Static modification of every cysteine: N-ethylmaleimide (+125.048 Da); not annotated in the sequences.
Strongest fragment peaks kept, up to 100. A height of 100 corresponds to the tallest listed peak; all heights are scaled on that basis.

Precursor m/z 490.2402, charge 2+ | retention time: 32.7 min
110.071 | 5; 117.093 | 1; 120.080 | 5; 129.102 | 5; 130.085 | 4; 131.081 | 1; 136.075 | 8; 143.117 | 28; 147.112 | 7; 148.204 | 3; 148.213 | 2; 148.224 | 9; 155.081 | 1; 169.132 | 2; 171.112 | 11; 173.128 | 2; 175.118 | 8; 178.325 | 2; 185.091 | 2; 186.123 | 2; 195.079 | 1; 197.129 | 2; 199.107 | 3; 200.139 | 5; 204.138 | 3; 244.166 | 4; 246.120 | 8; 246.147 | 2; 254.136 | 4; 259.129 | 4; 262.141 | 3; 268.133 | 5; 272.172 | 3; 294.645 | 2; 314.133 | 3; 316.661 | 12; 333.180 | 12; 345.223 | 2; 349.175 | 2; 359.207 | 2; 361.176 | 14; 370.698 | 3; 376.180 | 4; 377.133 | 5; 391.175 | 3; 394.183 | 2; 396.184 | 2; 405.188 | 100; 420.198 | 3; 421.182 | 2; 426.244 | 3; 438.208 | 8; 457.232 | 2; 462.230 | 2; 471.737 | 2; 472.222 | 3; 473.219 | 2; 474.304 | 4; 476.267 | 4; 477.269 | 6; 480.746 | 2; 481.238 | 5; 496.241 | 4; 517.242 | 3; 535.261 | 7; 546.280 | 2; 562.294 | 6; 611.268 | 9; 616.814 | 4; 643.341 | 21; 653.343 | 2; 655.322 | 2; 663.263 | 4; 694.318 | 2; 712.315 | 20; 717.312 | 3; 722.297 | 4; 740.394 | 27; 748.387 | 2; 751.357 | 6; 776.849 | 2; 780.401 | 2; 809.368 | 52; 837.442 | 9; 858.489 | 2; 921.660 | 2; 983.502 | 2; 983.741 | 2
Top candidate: AVPTDFSDK (99%)
Mass error: +0.0 ppm
Intensity explained: 47%
Backbone bonds with an ion: 7 of 8
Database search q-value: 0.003
Observed mass: 978.466 Da
Order not shown by the fragments: A1-V2
Annotated peaks: 120.080 [F immonium] | 129.102 [y1-H2O] | 130.085 [y1-NH3] | 143.117 [a2] | 147.112 [y1] | 169.132 [internal-VP-CO] | 171.112 [b2] | 197.129 [internal-VP] | 199.107 [internal-PT] | 262.141 [y2] | 314.133 [internal-PTD] | 349.175 [y3] | 396.184 [y7-H2O++] | 405.188 [y7++] | 481.238 [precursor-H2O++] | 496.241 [y4] | 611.268 [y5] | 663.263 [internal-PTDFSD] | 712.315 [y6] | 809.368 [y7]

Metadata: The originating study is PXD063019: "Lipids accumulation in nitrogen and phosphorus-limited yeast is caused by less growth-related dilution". Species in the dataset: Yarrowia lipolytica and Rhodotorula toruloides. Sample details: strain: IFO0880; material: cells; method: label-free data-dependent acquisition, Orbitrap Fusion Lumos. Digestion enzyme: trypsin. Fragmented using HCD.